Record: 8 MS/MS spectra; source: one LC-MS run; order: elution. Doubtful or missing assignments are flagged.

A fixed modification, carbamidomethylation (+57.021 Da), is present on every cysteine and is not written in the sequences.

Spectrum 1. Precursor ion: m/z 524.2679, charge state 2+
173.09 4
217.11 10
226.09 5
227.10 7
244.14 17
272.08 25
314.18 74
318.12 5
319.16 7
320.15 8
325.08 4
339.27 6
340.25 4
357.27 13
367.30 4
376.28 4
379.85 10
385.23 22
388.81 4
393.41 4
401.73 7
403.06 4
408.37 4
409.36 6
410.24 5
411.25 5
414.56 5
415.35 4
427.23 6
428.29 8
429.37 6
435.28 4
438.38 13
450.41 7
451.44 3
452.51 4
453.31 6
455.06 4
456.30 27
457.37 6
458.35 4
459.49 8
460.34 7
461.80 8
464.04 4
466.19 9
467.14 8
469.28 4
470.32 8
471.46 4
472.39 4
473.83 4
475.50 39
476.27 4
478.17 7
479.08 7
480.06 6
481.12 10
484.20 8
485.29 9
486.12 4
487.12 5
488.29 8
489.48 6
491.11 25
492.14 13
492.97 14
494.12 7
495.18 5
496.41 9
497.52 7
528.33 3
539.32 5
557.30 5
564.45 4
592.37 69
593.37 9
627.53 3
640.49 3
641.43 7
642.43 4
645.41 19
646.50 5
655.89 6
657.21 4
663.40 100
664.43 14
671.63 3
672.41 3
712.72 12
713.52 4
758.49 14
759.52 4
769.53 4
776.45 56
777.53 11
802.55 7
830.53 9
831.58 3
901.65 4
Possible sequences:
1. N[+0.9840]GVLATDQTK - firm
Modified residues: deamidation on N1
Fragment ions: b2 at 173.09, a3 at 244.14, b3 at 272.08, a4 at 357.27, b4-18 at 367.30, y3 at 376.28, y7-18^2+ at 379.85, b4 at 385.23, y8^2+ or b5-18 at 438.38, b5 at 456.30, b5 13C at 457.37, b6-18 at 539.32, b6 at 557.30, y5 at 592.37, y5 13C at 593.37, y6-18 at 645.41, y6-18 13C at 646.50, y6 at 663.40, y6 13C at 664.43, b7 at 672.41, y7-18 at 758.49, y7 at 776.45, y7 13C at 777.53

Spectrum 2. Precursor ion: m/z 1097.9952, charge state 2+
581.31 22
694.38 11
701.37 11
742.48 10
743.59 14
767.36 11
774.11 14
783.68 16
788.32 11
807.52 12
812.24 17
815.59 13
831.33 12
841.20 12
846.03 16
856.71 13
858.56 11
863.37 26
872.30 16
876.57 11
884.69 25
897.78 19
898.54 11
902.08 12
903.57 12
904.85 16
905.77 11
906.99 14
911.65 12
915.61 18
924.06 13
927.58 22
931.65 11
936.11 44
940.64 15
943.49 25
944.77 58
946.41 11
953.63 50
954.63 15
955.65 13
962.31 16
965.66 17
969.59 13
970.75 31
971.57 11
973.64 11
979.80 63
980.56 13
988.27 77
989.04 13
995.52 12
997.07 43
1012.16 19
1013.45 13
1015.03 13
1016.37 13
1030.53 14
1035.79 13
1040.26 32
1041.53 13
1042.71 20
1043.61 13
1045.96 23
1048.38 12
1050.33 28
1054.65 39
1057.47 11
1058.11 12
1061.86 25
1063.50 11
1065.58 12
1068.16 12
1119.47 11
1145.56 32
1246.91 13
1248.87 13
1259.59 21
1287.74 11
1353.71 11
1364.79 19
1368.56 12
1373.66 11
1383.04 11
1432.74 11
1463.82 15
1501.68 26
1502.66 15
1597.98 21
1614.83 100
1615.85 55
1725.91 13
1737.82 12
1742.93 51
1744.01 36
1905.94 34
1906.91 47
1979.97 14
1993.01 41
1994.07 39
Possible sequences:
1. SKLENENQSDNNQIQYSPS - firm
Modified residues: none
Fragment ions: y5 at 581.31, y6 at 694.38, b6 at 701.37, b8 at 943.49, b16^2+ at 953.63, b17^2+ at 997.07, b9-17 at 1013.45, b9 at 1030.53, y18^2+ at 1054.65, b10 at 1145.56, b11 at 1259.59, b12 at 1373.66, b13 at 1501.68, b13 13C at 1502.66, b14 at 1614.83, b14 13C at 1615.85, b15-17 at 1725.91, y15 at 1737.82, b15 at 1742.93, b15 13C at 1744.01, b16 at 1905.94, b16 13C at 1906.91, y17 at 1979.97, b17 at 1993.01, b17 13C at 1994.07

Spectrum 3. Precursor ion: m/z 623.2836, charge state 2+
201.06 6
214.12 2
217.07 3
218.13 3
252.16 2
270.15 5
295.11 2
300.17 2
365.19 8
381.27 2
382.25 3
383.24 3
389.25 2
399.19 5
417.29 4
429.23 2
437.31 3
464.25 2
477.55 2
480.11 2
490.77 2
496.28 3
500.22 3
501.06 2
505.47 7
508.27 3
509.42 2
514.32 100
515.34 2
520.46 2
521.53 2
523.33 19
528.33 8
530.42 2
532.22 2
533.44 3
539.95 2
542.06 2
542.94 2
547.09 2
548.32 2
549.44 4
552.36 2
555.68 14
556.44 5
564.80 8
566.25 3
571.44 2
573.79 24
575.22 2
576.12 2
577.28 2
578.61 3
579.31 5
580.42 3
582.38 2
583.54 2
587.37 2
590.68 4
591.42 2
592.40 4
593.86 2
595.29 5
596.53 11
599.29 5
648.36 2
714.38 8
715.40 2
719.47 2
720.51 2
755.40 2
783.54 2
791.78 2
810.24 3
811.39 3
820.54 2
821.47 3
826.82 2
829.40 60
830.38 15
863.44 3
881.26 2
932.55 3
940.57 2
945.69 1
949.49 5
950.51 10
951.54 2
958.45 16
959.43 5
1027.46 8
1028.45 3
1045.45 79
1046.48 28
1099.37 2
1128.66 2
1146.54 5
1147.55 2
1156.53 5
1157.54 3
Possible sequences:
1. VTSEN[+0.9840]DAYFAK - firm
Modified residues: deamidation on N5
Fragment ions: y2 at 218.13, b3-18 at 270.15, y3 at 365.19, a4 at 389.25, b4-18 at 399.19, b4 at 417.29, b5-18 or y9-18^2+ at 514.32, y9^2+ at 523.33, y4 at 528.33, b5 at 532.22, y10^2+ at 573.79, y5-17 at 582.38, y5 at 599.29, y6 at 714.38, y6 13C at 715.40, y7 at 829.40, y7 13C at 830.38, b8-18 at 863.44, y8 at 958.45, y8 13C at 959.43, y9-18 at 1027.46, y9 at 1045.45, y9 13C at 1046.48, y10 at 1146.54, y10 13C at 1147.55

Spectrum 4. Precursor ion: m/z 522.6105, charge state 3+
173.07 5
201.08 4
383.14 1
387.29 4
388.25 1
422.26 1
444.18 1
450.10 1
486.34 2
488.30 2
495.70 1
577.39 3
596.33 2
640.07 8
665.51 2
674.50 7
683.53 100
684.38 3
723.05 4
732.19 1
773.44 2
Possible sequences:
1. SLSSDRFPVTSLEK - good
Modified residues: none
Fragment ions: a2 at 173.07, b2 at 201.08, y7^2+ at 387.29, y5 at 577.39, y10^2+ at 596.33, y11^2+ at 640.07, y12-18^2+ at 674.50, y12^2+ at 683.53, y7 at 773.44

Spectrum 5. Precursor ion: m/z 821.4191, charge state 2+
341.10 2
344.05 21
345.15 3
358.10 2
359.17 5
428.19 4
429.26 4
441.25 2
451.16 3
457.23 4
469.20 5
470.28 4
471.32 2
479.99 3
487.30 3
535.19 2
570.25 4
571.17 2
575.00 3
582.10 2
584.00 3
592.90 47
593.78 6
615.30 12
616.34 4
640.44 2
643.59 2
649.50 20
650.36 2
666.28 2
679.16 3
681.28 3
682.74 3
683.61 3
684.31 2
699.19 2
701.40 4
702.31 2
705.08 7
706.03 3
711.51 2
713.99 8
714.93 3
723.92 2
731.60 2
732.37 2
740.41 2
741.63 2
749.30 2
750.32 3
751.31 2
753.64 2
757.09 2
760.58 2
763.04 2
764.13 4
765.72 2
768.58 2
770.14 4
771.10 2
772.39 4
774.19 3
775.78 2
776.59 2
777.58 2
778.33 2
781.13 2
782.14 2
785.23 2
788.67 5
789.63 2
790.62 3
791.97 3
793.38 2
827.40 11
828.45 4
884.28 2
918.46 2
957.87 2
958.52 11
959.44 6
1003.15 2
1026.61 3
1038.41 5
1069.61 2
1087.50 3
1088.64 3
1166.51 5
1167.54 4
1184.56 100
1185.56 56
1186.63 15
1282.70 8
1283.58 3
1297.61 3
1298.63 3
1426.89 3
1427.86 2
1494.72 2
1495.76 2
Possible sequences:
1. TLEIPEMPDKQPDK at M+1 - firm
Modified residues: none
Fragment ions: b3 at 344.05, y3 at 359.17, a4 at 429.26, b4 at 457.23, y4-18 at 469.20, y4 at 487.30, y10^2+ at 592.90, y5 at 615.30, y5 13C at 616.34, y11^2+ at 649.50, y12^2+ at 713.99, y7 at 827.40, y7 13C at 828.45, y8 at 958.52, y8 13C at 959.44, b9 at 1026.61, y9 at 1087.50, y9 13C at 1088.64, y10-18 at 1166.51, y10 at 1184.56, y10 13C at 1185.56, b11 at 1282.70, b11 13C at 1283.58, y11 at 1297.61, y11 13C at 1298.63, b13 at 1494.72, b13 13C at 1495.76

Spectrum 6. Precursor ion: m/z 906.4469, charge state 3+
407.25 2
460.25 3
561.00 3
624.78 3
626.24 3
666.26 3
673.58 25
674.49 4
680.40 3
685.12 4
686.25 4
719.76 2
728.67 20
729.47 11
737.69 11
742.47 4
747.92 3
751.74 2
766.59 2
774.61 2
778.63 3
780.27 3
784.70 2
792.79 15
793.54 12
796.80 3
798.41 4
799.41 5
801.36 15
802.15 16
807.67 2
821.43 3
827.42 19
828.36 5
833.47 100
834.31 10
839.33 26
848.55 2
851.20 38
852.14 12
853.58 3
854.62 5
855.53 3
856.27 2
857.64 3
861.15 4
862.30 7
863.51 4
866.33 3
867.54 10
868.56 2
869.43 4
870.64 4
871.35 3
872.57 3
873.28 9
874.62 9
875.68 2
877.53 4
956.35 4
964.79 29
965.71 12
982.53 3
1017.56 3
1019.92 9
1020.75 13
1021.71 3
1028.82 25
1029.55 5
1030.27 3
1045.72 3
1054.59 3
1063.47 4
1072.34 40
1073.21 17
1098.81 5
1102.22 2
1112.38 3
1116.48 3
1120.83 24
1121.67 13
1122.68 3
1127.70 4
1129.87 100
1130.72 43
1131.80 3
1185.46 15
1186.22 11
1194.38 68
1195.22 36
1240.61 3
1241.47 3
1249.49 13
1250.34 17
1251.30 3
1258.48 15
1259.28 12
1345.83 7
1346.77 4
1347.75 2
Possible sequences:
1. TTQENSQN[+0.9840]LVQQPKPEQETEIFK - tentative
2. TTQEN[+0.9840]SQNLVQQPKPEQETEIFK - speculative
3. TTQENSQ[+0.9840]NLVQQPKPEQETEIFK - speculative
Fragment ions (top candidate): y3 at 407.25, b4 at 460.25, y11^2+ at 673.58, y12^2+ at 737.69, y13^2+ at 801.36, y14^2+ at 851.20, b9 at 1017.56, y18^2+ at 1072.34, b10 at 1116.48, y19^2+ at 1129.87, y20^2+ at 1194.38, y21^2+ at 1258.48, y11 at 1345.83, y11 13C at 1346.77

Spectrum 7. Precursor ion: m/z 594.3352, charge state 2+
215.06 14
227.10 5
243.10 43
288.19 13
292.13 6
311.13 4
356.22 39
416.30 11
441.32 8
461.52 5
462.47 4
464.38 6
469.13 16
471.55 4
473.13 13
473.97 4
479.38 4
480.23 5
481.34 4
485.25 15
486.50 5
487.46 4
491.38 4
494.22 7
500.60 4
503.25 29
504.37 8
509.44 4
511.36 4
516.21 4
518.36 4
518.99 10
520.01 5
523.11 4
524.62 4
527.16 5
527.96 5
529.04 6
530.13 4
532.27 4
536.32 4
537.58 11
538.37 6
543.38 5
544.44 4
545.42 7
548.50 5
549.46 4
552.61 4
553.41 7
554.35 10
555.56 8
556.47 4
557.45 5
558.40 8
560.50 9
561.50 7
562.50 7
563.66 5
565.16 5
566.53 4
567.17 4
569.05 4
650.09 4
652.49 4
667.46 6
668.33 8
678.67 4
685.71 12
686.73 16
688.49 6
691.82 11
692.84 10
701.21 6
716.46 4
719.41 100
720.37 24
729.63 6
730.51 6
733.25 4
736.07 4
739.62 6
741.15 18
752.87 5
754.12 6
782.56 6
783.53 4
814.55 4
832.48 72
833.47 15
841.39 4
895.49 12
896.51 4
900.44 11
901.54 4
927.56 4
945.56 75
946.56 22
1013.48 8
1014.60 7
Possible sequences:
1. IEILESSQIR - firm
Modified residues: none
Fragment ions: a2 at 215.06, b2 at 243.10, y2 at 288.19, b3 at 356.22, y3 at 416.30, a4 at 441.32, y4-18 at 485.25, y4 at 503.25, y4 13C at 504.37, b6-18 at 667.46, y6 at 719.41, y6 13C at 720.37, y7 at 832.48, y7 13C at 833.47, b8 at 900.44, b8 13C at 901.54, y8-18 at 927.56, y8 at 945.56, y8 13C at 946.56, b9 at 1013.48

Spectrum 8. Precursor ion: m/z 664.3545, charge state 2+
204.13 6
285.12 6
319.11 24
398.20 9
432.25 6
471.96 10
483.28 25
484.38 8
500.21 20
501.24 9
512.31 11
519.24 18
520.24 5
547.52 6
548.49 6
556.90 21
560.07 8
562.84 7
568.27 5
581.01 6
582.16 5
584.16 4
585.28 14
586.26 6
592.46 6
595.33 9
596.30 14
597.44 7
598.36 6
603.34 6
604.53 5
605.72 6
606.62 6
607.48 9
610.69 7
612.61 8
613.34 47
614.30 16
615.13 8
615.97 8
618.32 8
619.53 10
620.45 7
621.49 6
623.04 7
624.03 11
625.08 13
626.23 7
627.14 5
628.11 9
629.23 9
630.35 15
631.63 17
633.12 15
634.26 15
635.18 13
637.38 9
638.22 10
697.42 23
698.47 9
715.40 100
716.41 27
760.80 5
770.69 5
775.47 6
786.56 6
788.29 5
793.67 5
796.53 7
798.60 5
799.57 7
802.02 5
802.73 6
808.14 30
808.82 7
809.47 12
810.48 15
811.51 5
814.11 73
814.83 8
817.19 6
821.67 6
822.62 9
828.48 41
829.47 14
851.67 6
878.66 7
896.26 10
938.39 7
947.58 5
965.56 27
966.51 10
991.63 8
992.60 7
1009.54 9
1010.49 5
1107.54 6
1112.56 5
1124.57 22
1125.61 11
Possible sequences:
1. NTFHLPVSIN[+0.9840]GK - firm
Modified residues: deamidation on N10
Fragment ions: y2 at 204.13, y3 at 319.11, y4 at 432.25, b4-17 or y9^2+ at 483.28, b4 at 500.21, y5 at 519.24, y5 13C at 520.24, y10^2+ at 556.90, a5 at 585.28, b5-18 at 595.33, b5-17 at 596.30, y11^2+ at 607.48, b5 at 613.34, b5 13C at 614.30, y6 at 618.32, y7-18 at 697.42, y7-18 13C at 698.47, y7 at 715.40, y7 13C at 716.41, b7 at 809.47, y8-18 at 810.48, y8 at 828.48, y8 13C at 829.47, y9-18 at 947.58, y9 at 965.56, y9 13C at 966.51, b9-18 at 991.63, b9 at 1009.54, b9 13C at 1010.49, b10-17 at 1107.54, y10 at 1112.56, b10 at 1124.57, b10 13C at 1125.61

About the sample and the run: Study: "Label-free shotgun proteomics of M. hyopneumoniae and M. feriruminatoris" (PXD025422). Species listed for the study: Mesomycoplasma hyopneumoniae 232 and Mycoplasma feriruminatoris. Whole-proteome label-free shotgun comparison of a slow-growing mycoplasma (M. hyopneumoniae) and a fast-growing one (M. feriruminatoris) to study proteome features linked to growth rate. Cells of each species were grown in their own medium, lysed with urea or SDS buffer, with two biological replicates per condition and species. Sample details: strain: 232; material: cells; medium: Hayflick medium without glucose with 0.5% sodium pyruvate; time: 48 h growth. The peptides come from proteins digested with trypsin. Data were collected with CID fragmentation on LTQ Orbitrap Velos. The fragment scans are low resolution (about ±0.5 m/z).